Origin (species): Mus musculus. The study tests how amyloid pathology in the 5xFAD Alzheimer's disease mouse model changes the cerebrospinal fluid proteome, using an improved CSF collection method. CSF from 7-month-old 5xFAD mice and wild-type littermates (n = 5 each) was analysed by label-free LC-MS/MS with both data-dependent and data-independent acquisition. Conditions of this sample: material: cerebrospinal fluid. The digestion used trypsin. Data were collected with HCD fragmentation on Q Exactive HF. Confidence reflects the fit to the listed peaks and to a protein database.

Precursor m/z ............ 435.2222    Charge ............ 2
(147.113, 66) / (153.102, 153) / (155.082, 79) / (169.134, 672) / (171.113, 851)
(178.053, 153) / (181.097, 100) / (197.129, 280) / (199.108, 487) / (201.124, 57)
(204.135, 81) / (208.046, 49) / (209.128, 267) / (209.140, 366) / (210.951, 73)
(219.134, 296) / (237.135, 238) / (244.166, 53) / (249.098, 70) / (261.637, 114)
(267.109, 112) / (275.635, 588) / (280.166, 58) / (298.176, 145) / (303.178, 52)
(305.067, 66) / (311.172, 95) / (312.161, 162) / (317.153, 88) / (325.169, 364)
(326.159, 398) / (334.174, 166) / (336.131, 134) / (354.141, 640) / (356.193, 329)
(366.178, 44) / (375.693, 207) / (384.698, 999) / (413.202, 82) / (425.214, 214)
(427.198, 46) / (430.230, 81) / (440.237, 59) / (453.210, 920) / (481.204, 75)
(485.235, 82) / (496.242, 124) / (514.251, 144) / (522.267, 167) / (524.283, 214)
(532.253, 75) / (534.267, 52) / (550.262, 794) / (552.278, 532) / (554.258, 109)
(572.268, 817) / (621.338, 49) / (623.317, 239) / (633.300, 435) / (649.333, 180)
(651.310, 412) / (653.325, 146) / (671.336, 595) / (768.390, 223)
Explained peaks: y_2 at 219.134 | y_3 at 356.193 | y_4 at 485.235 | y_5 at 572.268 | y_6 at 671.336 | y_7 at 768.390 | y_7++ at 384.698 | b_2 at 199.108 | b_3 at 298.176 | b_5 at 514.251 | b_6 at 651.310 | b_6++ at 326.159 | b_7++ at 375.693 | y_2-H2O at 201.124 | y_5-H2O at 554.258 | y_6-H2O at 653.325 | b_2-H2O at 181.097 | b_3-H2O at 280.166 | b_5-H2O at 496.242 | b_6-H2O at 633.300 | b_6-H2O++ at 317.153 | a_2 at 171.113 | a_6 at 623.317 | int. PV-CO at 169.134 | int. PV at 197.129 | int. HV-CO at 209.140 | int. HV at 237.135 | int. EH-H2O at 249.098 | int. EH at 267.109 | int. SEH-H2O at 336.131 | int. SEH at 354.141 | int. EHV at 366.178 | int. PVSE at 413.202 | int. VSEH at 453.210 | int. PVSEH at 550.262 | int. PVSEHV at 649.333
Call: TPVSEHVT (secure, 99%)
Modified residues: none
Calculated monoisotopic mass: 868.4290 Da
Precursor mass error: +0.9 ppm
Matched intensity: 74%
Bonds covered: 7 of 7
Protein: Albumin (Alb, P07724)
Location: 491-498
Taxon: Mus musculus
Measured neutral mass: 868.430 Da